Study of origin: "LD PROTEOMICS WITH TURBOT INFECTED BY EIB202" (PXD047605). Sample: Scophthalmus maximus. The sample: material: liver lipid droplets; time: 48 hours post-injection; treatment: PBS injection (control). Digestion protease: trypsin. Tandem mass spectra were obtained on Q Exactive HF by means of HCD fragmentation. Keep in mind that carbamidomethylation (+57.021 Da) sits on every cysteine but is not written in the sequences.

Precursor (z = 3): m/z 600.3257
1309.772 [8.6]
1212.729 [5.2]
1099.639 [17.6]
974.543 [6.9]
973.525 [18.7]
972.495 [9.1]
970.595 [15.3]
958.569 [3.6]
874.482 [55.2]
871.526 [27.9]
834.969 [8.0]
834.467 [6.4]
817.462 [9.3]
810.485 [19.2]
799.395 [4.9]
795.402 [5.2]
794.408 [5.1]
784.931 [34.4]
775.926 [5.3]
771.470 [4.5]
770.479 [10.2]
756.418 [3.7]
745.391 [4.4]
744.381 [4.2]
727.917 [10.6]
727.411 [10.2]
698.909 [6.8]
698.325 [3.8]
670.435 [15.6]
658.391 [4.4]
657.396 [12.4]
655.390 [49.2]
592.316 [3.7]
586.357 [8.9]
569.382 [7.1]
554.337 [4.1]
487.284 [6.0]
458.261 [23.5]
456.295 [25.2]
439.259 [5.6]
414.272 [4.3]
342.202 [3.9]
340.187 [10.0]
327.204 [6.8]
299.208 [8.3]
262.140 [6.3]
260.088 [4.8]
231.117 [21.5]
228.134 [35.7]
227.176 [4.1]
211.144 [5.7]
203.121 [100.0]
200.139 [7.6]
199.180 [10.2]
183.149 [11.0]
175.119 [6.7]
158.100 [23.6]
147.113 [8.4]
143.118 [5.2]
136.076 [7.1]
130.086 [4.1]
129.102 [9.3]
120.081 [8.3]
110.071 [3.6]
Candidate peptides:
1. MVDGSPIEVTLAKPVDK, 99%
Formula: C79H135N19O26S
Monoisotopic mass: 1797.9546 Da
Precursor mass error: +0.4 ppm
Share of listed intensity explained: 57%
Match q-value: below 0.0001
Measured neutral mass: 1797.955 Da
Order not shown by the fragments: P14-V15
Fragment assignments: 203.121 is a2, 655.390 is y12^2, 784.931 is y15^2, 871.526 is y8, 458.261 is y4, 231.117 is b2, 1099.639 is y10, 970.595 is y9, 657.396 is y6, 183.149 is int. PI-CO, 727.917 is y14^2 M+1, 727.411 is y14^2, 770.479 is y7, 340.187 is int. PIE, 129.102 is y1-H2O, 586.357 is y5, 1309.772 is y12, 147.113 is y1, 834.969 is y16^2 M+1, 200.139 is int. AK, 698.909 is y13^2, 834.467 is y16^2, 262.140 is y2, 211.144 is int. PI, 439.259 is int. PIEV, 775.926 is y15-H2O^2, 1212.729 is y11, 260.088 is int. DGS, 414.272 is int. TLAK, 130.086 is y1-NH3, 342.202 is int. IEV